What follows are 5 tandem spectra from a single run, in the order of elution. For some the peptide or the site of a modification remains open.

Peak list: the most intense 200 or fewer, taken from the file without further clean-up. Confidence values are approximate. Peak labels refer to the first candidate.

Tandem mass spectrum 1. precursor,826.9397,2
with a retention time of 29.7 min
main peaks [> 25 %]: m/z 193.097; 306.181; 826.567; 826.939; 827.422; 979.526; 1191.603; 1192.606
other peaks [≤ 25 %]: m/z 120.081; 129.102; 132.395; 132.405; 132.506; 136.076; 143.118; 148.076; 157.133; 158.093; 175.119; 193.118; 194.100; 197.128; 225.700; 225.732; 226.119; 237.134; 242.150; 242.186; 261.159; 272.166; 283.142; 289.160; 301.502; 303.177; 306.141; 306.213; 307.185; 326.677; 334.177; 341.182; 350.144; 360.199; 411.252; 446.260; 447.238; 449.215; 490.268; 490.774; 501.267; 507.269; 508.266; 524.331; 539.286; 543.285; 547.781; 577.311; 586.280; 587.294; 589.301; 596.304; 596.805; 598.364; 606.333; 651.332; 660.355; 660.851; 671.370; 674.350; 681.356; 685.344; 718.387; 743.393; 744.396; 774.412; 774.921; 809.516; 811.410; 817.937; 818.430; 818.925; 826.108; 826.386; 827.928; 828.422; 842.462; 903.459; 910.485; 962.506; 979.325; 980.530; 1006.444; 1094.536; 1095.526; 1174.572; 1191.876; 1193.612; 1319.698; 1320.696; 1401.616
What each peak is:
120.081,imm(F)
136.076,imm(Y)
158.093,y1-NH3
175.119,y1
193.097,a1
194.100,a1 13C
237.134,internal HV
242.186,internal IK
289.160,y3
306.181,a2
307.185,a2 13C
334.177,b2
341.182,internal KPD
350.144,internal PDH
360.199,y4
447.238,b7-NH3²⁺
449.215,internal PDHV
490.268,y9²⁺
490.774,y9²⁺ 13C
507.269,y5
547.781,y10²⁺
587.294,y11-H2O²⁺
589.301,y6-NH3
596.304,y11²⁺
596.805,y11²⁺ 13C
606.333,y6
660.355,y12²⁺
660.851,y12²⁺ 13C
674.350,b5
685.344,internal PDHVHV
743.393,y7
744.396,y7 13C
811.410,b6
817.937,parent-H2O²⁺
818.430,parent-NH3²⁺
818.925,parent-NH3²⁺ 13C
826.939,parent²⁺
842.462,y8
910.485,b7
962.506,y9-NH3
979.526,y9
980.530,y9 13C
1094.536,y10
1174.572,y11-NH3
1191.603,y11
1192.606,y11 13C
1193.612,y11 13C2
1319.698,y12
1320.696,y12 13C
Suggested sequence: [Carbamidomethyl]-YIKPDHVHVFAGGR
ID confidence: 0.70
Observed mass: 1651.865 Da

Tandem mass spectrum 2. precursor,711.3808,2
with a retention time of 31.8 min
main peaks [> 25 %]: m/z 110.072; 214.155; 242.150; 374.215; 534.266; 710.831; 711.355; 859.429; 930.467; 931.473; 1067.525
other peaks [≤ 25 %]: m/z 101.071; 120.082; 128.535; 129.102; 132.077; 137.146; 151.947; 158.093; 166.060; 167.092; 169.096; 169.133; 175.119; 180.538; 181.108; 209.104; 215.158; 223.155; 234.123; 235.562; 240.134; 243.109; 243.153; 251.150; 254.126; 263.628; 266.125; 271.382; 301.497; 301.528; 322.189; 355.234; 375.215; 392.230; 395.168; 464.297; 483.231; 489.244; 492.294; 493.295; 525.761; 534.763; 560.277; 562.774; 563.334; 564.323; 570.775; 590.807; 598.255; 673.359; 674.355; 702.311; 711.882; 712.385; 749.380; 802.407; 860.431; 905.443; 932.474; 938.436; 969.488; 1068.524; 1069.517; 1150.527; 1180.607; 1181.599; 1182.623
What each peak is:
101.071,a1
110.072,imm(H)
158.093,y1-NH3
175.119,y1
181.108,internal HA-CO
209.104,internal HA
214.155,a2
215.158,a2 13C
223.155,internal LH-CO
242.150,b2
243.153,b2 13C
251.150,internal LH
266.125,internal HAG
322.189,internal LHA
355.234,b3
374.215,y3
375.215,y3 13C
395.168,internal HAGE
464.297,a4
489.244,y4
492.294,b4
493.295,b4 13C
534.266,y10²⁺
534.763,y10²⁺ 13C
560.277,y5
563.334,b5
590.807,y11²⁺
673.359,y6
802.407,y7
859.429,y8
860.431,y8 13C
930.467,y9
931.473,y9 13C
932.474,y9 13C2
1067.525,y10
1068.524,y10 13C
1180.607,y11
Suggested sequence: [Carbamidomethyl]-ALLHAGEIADQAR
ID confidence: 0.70
Observed mass: 1420.747 Da

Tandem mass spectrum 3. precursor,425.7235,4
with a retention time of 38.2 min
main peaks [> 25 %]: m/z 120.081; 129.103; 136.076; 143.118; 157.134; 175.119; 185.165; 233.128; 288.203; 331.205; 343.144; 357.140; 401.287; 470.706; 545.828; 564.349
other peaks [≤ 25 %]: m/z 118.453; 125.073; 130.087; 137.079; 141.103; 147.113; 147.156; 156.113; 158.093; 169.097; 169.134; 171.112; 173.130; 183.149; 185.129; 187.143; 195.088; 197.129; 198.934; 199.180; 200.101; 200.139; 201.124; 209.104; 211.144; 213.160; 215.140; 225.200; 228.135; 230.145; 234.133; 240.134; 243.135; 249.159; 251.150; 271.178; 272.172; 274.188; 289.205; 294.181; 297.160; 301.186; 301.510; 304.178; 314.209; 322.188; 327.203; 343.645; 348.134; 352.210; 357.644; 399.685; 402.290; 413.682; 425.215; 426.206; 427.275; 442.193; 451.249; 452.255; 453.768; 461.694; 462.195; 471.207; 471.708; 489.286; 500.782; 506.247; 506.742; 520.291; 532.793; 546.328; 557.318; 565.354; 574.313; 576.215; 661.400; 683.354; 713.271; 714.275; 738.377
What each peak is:
136.076,imm(Y)
137.079,imm(Y) 13C
158.093,y1-NH3
175.119,y1
195.088,b2
228.135,internal IGG
271.178,y2-NH3
288.203,y2
289.205,y2 13C
327.203,internal IGGV
331.205,y5²⁺
348.134,b6-H2O²⁺
357.140,b6²⁺
357.644,b6²⁺ 13C
401.287,y3
402.290,y3 13C
413.682,b7²⁺
442.193,b8²⁺
461.694,b9-H2O²⁺
462.195,b9-H2O²⁺ 13C
470.706,b9²⁺
471.207,b9²⁺ 13C
471.708,b9²⁺ 13C2
564.349,y4
565.354,y4 13C
576.215,b5
661.400,y5
713.271,b6
714.275,b6 13C
Suggested sequence: HGHEDHIGGVPYLLR
ID confidence: 0.99
Molecular formula: C76H114N24O21
Theoretical neutral mass: 1698.8590 Da
Observed mass: 1698.865 Da

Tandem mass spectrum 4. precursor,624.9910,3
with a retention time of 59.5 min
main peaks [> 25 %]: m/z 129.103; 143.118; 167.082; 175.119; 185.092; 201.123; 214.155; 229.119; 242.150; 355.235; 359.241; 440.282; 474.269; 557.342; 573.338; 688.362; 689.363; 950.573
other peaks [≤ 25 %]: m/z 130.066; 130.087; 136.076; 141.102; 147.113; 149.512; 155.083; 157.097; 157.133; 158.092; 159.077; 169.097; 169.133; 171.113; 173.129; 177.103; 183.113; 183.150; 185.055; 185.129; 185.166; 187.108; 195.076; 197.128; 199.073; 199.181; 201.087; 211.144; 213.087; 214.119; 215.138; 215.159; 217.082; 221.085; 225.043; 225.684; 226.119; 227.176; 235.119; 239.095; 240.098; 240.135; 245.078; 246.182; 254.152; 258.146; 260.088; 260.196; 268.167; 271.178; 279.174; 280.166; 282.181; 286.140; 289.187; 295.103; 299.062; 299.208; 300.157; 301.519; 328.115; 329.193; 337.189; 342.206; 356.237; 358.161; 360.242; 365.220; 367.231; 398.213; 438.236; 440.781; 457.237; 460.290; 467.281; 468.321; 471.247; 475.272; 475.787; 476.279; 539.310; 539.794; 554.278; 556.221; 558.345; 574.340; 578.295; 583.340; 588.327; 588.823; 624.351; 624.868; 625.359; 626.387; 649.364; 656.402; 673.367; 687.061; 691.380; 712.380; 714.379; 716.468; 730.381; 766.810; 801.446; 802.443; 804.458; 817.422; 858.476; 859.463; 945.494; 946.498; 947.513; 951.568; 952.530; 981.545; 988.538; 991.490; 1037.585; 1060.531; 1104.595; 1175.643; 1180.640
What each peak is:
143.118,a1
158.092,y1-NH3
171.113,b1
175.119,y1
214.155,a2
215.159,a2 13C
240.135,internal SGL-H2O
242.150,b2
258.146,internal SGL
260.088,internal DSG
271.178,y2-NH3
286.140,internal GLD
300.157,internal DAL
342.206,internal ILD
355.235,b3
356.237,b3 13C
358.161,internal LDE
359.241,y3
360.242,y3 13C
457.237,y4-NH3
468.321,b4
471.247,internal ILDE
474.269,y4
475.272,y4 13C
573.338,y5
574.340,y5 13C
583.340,b5
688.362,y6
689.363,y6 13C
712.380,b6
801.446,y7
802.443,y7 13C
858.476,y8
945.494,y9
946.498,y9 13C
1060.531,y10
Suggested sequence: [Carbamidomethyl]-LAILDETDSGLDVDALR
ID confidence: 0.65
Other contenders: [Carbamidomethyl]-IAILDETDSGLDVDALR (0.25)
Observed mass: 1871.951 Da

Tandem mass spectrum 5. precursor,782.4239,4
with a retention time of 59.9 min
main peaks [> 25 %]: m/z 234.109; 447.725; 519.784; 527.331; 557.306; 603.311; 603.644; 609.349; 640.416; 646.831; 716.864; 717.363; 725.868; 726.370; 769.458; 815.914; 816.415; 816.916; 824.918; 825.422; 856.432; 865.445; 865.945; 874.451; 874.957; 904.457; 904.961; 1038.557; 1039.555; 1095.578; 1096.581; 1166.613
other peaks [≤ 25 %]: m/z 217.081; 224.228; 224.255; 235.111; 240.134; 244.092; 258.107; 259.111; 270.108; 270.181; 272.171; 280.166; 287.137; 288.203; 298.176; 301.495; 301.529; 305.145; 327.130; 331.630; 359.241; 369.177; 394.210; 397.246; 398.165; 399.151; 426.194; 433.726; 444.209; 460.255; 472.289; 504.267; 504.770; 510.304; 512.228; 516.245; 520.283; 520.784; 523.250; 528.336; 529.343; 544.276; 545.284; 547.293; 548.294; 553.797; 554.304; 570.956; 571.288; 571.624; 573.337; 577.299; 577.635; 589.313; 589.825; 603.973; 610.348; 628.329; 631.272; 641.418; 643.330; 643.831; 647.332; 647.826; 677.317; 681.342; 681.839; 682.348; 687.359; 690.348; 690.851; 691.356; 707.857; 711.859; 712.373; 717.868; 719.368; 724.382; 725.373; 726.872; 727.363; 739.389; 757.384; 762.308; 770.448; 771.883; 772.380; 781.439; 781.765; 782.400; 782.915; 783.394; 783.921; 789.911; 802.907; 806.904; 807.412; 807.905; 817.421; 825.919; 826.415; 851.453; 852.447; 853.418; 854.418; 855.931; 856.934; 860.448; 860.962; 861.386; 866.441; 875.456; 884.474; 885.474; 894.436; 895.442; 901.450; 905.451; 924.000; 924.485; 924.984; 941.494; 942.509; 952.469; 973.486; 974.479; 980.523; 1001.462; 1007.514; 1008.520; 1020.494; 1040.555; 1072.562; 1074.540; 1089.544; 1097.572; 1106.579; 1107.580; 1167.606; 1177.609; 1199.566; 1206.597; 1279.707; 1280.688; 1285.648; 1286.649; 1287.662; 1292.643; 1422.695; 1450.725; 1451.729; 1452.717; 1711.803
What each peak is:
240.134,internal PAA
270.108,b3-H2O
280.166,internal PTV-H2O
287.137,b5²⁺
288.203,y2
298.176,internal PTV
327.130,internal GPGD
359.241,y3
397.246,internal PTVV
399.151,internal PGDE
447.725,b8²⁺
504.267,b9²⁺
504.770,b9²⁺ 13C
510.304,y5-NH3
519.784,y10²⁺
520.283,y10²⁺ 13C
520.784,y10²⁺ 13C2
527.331,y5
528.336,y5 13C
529.343,y5 13C2
548.294,y11²⁺
553.797,b10²⁺
554.304,b10²⁺ 13C
589.313,b11²⁺
640.416,y6
641.418,y6 13C
646.831,b12²⁺
647.332,b12²⁺ 13C
681.342,b13-H2O²⁺
681.839,b13-H2O²⁺ 13C
690.348,b13²⁺
690.851,b13²⁺ 13C
691.356,b13²⁺ 13C2
716.864,b14-H2O²⁺
717.363,b14-H2O²⁺ 13C
717.868,b14-H2O²⁺ 13C2
725.868,b14²⁺
726.370,b14²⁺ 13C
726.872,b14²⁺ 13C2
757.384,b7
769.458,y7
815.914,b16-H2O²⁺
816.415,b16-H2O²⁺ 13C
816.916,b16-H2O²⁺ 13C2
817.421,b16-H2O²⁺ 13C3
824.918,b16²⁺
825.422,b16²⁺ 13C
825.919,b16²⁺ 13C2
826.415,b16²⁺ 13C3
865.445,b17-H2O²⁺
865.945,b17-H2O²⁺ 13C
866.441,a8
874.451,b17²⁺
874.957,b17²⁺ 13C
875.456,b17²⁺ 13C2
884.474,y8
885.474,y8 13C
894.436,b8
895.442,b8 13C
924.000,b18²⁺
924.485,y9-NH3
941.494,y9
980.523,b19²⁺
1007.514,b9
1008.520,b9 13C
1038.557,y10
1039.555,y10 13C
1040.555,y10 13C2
1095.578,y11
1096.581,y11 13C
1106.579,b10
1107.580,b10 13C
1166.613,y12
1177.609,b11
1279.707,y13
1292.643,b12
1450.725,b14
1451.729,b14 13C
Suggested sequence: TGERELAHIVADSAPTVVLAGPGDELPAALR via the M+1 peak
ID confidence: 0.99
Molecular formula: C136H225N39O45
Theoretical neutral mass: 3124.6517 Da
Observed mass: 3125.666 Da (M+1 peak)

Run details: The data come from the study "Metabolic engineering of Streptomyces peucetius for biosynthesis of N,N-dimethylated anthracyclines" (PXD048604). The analysed material came from Streptomyces peucetius subsp. caesius. For digestion, trypsin was used. Fragment spectra were generated by HCD and measured on Q Exactive HF.